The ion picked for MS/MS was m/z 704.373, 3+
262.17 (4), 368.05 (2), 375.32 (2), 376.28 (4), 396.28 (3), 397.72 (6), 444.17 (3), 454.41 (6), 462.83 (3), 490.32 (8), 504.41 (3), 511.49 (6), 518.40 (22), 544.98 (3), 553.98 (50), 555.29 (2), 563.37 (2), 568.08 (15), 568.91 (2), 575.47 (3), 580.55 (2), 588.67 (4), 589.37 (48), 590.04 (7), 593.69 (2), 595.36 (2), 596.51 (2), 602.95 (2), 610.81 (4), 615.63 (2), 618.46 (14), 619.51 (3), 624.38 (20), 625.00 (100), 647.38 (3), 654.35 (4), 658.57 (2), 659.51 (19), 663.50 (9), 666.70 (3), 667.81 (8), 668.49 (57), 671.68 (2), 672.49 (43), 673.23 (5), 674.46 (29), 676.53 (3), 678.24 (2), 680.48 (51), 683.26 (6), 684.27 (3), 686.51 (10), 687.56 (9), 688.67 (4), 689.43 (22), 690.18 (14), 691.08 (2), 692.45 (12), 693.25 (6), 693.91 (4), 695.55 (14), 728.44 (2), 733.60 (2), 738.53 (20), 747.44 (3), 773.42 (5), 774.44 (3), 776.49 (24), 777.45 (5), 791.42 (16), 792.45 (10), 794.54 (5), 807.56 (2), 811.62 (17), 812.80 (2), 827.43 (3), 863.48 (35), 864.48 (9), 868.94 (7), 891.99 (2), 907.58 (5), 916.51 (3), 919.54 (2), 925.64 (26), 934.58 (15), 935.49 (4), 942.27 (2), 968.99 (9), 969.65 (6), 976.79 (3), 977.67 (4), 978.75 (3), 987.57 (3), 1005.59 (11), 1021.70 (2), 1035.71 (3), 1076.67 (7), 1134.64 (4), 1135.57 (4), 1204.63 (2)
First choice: [TMT6plex]-HDLAQLQAAASSAQDLSR, probability 99%
Chemical formula: C85[13C]4H148N27[15N]O31; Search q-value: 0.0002; From protein: Probable ATP-dependent RNA helicase DHX34 (DHX34, Q14147); Taxon: Homo sapiens; Residues whose order the peaks leave open: H1-L3, A4-Q5
Matched peaks:
* 262.17 = y2
* 375.32 = y3
* 490.32 = y4
* 618.46 = y5
* 689.43 = y6
* 776.49 = y7
* 863.48 = y8
* 934.58 = y9
* 1005.59 = y10
* 1076.67 = y11
* 1204.63 = y12
* 602.95 = y12^2+
* 595.36 = b3
* 794.54 = b5
* 907.58 = b6
* 1035.71 = b7
* 518.40 = b7^2+
* 553.98 = b8^2+
* 589.37 = b9^2+
* 625.00 = b10^2+
* 668.49 = b11^2+
* 747.44 = b13^2+
* 811.62 = b14^2+
* 925.64 = b16^2+
* 968.99 = b17^2+
* 738.53 = b13-H2O^2+
* 659.51 = y13^2+ or b11-H2O^2+
* 619.51 = y5 M+1
* 864.48 = y8 M+1
* 935.49 = y9 M+1

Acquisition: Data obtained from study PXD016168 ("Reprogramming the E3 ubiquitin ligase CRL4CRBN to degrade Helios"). Origin (species): Homo sapiens. The protein sample was treated with trypsin for digestion. Instrument and fragmentation method: Orbitrap Fusion Lumos, CID. Fragments were measured at unit resolution, so match them within 0.5 m/z.